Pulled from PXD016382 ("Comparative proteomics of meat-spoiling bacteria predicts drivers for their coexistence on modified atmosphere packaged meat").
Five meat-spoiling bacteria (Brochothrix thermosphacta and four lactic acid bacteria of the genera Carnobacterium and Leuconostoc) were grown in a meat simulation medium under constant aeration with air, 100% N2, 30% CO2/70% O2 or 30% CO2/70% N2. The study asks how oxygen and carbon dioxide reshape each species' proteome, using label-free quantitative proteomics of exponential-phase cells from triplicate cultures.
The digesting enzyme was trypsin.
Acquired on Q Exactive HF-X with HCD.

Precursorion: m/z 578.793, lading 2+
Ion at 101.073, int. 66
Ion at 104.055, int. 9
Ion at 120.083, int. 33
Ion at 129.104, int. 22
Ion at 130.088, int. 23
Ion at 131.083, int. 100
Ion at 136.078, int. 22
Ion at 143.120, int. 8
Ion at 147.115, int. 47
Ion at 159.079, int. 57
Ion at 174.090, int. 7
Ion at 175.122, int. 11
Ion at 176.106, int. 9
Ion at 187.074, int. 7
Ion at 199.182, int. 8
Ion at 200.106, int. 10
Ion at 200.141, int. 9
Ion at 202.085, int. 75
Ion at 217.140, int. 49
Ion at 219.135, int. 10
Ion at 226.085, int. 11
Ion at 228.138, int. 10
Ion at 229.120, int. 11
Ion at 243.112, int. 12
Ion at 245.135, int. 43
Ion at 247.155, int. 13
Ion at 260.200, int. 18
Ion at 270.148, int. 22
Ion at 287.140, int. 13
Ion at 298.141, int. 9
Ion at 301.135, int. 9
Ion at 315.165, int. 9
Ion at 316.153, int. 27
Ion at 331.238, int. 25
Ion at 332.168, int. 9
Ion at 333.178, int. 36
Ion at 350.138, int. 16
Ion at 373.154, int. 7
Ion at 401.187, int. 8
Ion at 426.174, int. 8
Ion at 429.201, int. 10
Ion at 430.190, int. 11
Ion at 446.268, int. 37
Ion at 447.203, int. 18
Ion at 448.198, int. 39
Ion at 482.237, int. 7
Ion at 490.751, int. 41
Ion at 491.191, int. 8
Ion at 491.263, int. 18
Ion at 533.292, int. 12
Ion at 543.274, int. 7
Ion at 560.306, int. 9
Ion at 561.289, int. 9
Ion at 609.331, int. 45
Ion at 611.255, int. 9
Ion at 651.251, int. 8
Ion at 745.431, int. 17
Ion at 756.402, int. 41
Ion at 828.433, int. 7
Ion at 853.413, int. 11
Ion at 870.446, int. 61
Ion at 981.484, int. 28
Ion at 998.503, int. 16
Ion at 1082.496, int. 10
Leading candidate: SAQNFYDAIK
Reliability: 99%
Next best: n/a
Molecular formula: C52H77N13O17; Share of listed intensity explained: 56%; Bonds covered: 8 of 9; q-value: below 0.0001; Order not fixed by the main ion series: S1-A2
Peak identities: 147.115 y1 | 260.200 y2 | 331.238 y3 | 446.268 y4 | 609.331 y5 | 756.402 y6 | 870.446 y7 | 998.503 y8 | 159.079 b2 | 287.140 b3 | 401.187 b4 | 129.104 y1-H2O | 130.088 y1-NH3 | 853.413 y7-NH3 | 981.484 y8-NH3 | 490.751 y8-H2O 2+ | 131.083 a2 | 187.074 internal-DA | 200.106 internal-AQ | 243.112 internal-QN | 350.138 internal-YDA | 426.174 internal-FYD | 101.073 Q immonium | 120.083 F immonium | 136.078 Y immonium